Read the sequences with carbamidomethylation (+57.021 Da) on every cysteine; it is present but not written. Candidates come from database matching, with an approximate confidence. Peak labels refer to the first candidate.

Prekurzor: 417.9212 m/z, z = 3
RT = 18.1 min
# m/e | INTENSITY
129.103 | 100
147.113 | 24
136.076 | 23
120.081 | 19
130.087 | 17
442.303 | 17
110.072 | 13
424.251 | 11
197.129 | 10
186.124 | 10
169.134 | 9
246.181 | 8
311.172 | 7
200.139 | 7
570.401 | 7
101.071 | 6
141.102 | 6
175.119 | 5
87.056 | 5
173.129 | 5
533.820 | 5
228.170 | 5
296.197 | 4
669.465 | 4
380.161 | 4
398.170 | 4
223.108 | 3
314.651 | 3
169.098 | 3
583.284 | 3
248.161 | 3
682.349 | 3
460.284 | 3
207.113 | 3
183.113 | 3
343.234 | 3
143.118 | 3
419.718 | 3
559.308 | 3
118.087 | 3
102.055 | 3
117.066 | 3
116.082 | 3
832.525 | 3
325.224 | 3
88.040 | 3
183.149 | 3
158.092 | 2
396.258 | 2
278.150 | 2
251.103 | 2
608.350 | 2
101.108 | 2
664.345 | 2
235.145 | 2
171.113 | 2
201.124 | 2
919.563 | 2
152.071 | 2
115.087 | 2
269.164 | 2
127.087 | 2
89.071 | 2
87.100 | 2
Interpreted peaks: 101.108 is immonium K; 120.081 is immonium F; 129.103 is y1-H2O; 130.087 is y1-NH3; 136.076 is immonium Y; 147.113 is y1; 158.092 is b3-H2O^2; 169.098 is b2-NH3; 173.129 is y3^2; 186.124 is b2; 228.170 is y2-H2O; 246.181 is y2; 296.197 is internal PVV; 325.224 is internal VKP; 380.161 is internal FSY-H2O; 398.170 is internal FSY; 442.303 is y4; 460.284 is y8^2; 533.820 is y9^2; 570.401 is y5; 583.284 is b5; 664.345 is b6-H2O; 669.465 is y6; 682.349 is b6; 832.525 is y7; 919.563 is y8
Proposed peptide: GKFSYVKPVVK
Assignment confidence: 99%
Molecular formula: C61H98N14O14
Precursor mass error: +2.5 ppm
Matched intensity: 65%
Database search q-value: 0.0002
Organism: Anaerostipes caccae
Precursor neutral mass: 1250.742 Da
Order not fixed by the main ion series: G1-K2

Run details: Organisms in this study: Anaerostipes caccae and Pseudoramibacter alactolyticus. Cleavage enzyme: trypsin. Instrument: Q Exactive (fragmentation by HCD).